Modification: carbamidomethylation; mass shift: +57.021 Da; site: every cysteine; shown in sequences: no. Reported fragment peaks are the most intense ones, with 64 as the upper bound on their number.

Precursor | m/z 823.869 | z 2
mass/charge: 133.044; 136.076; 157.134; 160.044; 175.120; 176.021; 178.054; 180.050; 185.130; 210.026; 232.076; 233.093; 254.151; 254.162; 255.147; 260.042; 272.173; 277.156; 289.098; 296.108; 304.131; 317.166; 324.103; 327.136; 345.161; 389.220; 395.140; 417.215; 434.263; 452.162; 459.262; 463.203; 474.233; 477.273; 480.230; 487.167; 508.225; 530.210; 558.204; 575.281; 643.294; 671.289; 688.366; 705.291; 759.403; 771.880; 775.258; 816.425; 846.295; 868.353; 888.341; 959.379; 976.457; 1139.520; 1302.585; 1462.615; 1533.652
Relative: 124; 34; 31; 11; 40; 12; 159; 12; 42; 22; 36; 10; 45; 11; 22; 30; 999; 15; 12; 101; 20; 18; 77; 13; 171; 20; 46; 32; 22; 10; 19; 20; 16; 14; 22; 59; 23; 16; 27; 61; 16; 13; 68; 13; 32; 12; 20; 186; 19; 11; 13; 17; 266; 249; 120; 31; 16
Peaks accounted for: y1 +R 175.12 | y2 +P 272.17 | y4 +SD 474.23 | y5 +T 575.28 | y6 +L 688.37 | y7 +A 759.40 | y8 +G 816.43 | y9 +C 976.46 | y10 +Y 1139.52 | y11 +Y 1302.59 | y12 +C 1462.62 | y13 +A 1533.65 | b2 +IA 185.13 | b3 +C 345.16 | b4 +Y 508.23 | b5 +Y 671.29 | b7 +CG 888.34 | b8 +A 959.38 | y2-H2O 254.16 | y2-NH3 255.15 | a2 157.13 | a3 317.17 | a4 480.23 | a5 643.29 | internal AC 232.08 | internal CGA 289.10 | internal CY-CO 296.11 | internal CY 324.10 | internal YY 327.14 | internal ACY 395.14 | internal YCGA 452.16 | internal CYY 487.17 | internal ACYY 558.20 | immonium C(cam) 133.04 | immonium Y 136.08
Peptide call: IACYYCGALTSDPR
Reliability: 99%
Alternatives: none
Modifications: only the fixed ones
Matched intensity: 85%
Backbone bonds with an ion: 12 of 13
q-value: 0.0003
Peptide ends: one end was not made by the enzyme
Residues the ladder does not order: S11-D12

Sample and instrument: Biological source: Candidatus Kuenenia stuttgartensis. The digestion used trypsin. The peptide ions were fragmented by HCD; the mass spectrometer was Orbitrap Fusion.